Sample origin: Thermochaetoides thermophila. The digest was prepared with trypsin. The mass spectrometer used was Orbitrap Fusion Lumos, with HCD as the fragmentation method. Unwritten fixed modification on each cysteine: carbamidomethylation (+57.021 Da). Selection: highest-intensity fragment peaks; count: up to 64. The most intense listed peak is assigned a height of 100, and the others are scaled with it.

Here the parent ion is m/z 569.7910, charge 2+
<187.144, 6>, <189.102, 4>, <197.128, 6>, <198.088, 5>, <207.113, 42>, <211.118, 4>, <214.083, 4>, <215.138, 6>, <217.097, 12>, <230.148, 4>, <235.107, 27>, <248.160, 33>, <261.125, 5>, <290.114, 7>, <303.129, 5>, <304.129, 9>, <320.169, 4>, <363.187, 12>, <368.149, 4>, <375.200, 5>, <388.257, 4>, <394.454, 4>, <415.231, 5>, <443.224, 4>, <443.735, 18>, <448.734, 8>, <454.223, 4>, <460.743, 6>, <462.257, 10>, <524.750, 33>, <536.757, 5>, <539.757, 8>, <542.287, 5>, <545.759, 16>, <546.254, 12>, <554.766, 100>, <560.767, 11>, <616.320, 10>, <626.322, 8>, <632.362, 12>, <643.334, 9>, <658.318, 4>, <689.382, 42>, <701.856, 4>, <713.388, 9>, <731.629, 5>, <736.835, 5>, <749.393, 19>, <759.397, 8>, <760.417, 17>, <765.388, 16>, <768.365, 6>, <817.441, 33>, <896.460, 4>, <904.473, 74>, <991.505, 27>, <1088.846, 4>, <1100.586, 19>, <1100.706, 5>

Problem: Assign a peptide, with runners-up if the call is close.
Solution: FSSGAGGIVDTK
Probability correct: 0.99

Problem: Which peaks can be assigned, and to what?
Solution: 904.473 y10, 207.113 a2, 689.382 y7, 817.441 y9, 248.160 y2, 235.107 b2, 991.505 y11, 443.735 y10-H2O^2, 760.417 y8, 363.187 y3, 217.097 b2-H2O, 632.362 y6, 462.257 y4, 304.129 b3-H2O, 303.129 internal SSGA, 230.148 y2-H2O

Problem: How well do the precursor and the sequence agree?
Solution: With a calculated m/z of 569.7906, the error comes to +0.7 ppm.

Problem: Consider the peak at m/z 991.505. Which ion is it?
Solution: m/z 991.505 is y11: the last 11 residues (SSGAGGIVDTK), charge 1+.

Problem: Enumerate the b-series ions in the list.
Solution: b2.